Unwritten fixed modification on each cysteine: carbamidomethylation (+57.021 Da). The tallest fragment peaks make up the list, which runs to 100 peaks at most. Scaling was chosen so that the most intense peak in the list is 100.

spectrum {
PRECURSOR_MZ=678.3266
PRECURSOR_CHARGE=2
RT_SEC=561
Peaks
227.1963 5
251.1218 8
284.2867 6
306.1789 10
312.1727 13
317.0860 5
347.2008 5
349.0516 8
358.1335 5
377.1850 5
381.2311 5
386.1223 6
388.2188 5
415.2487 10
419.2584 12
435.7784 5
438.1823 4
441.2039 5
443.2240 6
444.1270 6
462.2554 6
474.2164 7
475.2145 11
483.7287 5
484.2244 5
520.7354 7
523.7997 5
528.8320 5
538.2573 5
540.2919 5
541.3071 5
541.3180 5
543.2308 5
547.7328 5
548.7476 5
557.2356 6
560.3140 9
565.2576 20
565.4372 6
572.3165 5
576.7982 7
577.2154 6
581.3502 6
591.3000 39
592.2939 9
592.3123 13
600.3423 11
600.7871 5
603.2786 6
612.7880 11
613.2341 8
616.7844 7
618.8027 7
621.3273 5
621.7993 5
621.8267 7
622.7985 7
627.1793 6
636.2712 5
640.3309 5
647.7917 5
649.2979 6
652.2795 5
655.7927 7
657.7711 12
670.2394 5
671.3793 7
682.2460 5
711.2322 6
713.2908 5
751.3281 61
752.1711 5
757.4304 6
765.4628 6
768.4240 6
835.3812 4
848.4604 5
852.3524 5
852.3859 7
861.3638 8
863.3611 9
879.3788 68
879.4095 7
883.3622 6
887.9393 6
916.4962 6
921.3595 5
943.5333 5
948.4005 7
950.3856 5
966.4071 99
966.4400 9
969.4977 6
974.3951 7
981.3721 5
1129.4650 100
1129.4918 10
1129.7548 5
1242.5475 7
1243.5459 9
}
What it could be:
#1 ILYSQCGDLMR (high, 99%)
Elemental formula: C57H94N16O18S2
Explained intensity: 41%
Backbone bonds with an ion: 6 of 10
From protein: Myosin light chain 6B (Myl6b, Q8CI43)
Species: Mus musculus
Residues whose order the peaks leave open: G7-R11
Peak annotations: y9 1129.4650, y8 966.4071, y7 879.3788, y6 751.3281, y5 591.3000, y10-H2O^2 612.7880, y10+i 1243.5459, y7-H2O 861.3638, y10 1242.5475, y8-H2O 948.4005

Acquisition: The sample was taken from Mus musculus. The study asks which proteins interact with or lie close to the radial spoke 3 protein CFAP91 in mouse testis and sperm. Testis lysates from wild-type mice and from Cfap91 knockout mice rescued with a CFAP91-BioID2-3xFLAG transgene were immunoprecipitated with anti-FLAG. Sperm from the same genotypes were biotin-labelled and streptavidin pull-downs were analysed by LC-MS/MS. Conditions of this sample: method: nanoLC-MS/MS, timsTOF Pro. Digestion protease: trypsin.